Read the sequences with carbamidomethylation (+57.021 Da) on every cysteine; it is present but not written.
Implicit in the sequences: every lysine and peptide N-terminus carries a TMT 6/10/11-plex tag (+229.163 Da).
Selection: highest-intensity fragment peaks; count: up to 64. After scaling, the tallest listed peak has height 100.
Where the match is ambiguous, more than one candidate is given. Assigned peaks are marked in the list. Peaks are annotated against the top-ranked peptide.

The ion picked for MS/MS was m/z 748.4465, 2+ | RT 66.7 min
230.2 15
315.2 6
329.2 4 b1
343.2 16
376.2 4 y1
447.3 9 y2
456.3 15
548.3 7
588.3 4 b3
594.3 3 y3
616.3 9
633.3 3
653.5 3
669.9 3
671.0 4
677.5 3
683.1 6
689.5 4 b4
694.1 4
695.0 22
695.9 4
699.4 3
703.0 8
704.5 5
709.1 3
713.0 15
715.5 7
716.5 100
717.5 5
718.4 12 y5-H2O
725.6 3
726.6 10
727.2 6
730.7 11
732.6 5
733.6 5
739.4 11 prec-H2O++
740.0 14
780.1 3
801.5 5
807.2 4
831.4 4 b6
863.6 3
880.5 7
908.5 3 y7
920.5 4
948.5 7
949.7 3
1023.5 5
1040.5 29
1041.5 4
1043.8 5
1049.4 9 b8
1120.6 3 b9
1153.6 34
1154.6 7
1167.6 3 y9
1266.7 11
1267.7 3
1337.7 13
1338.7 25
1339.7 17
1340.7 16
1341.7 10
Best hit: VQMTAAAFAK
Estimated probability: 90%
Mods: only the fixed ones
Calculated monoisotopic mass: 1494.8634 Da
Intensity explained: 12%
Cleavages seen: 7 of 9
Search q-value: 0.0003
Observed mass: 1494.878 Da
Residues the ladder does not order: Q2-M3

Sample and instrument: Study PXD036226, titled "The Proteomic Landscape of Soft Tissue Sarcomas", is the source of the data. This one is from Homo sapiens. Peptides were produced with trypsin as the protease. Tandem mass spectra were obtained on Orbitrap Fusion Lumos by means of CID fragmentation. Fragment m/z values are accurate only to about 0.5.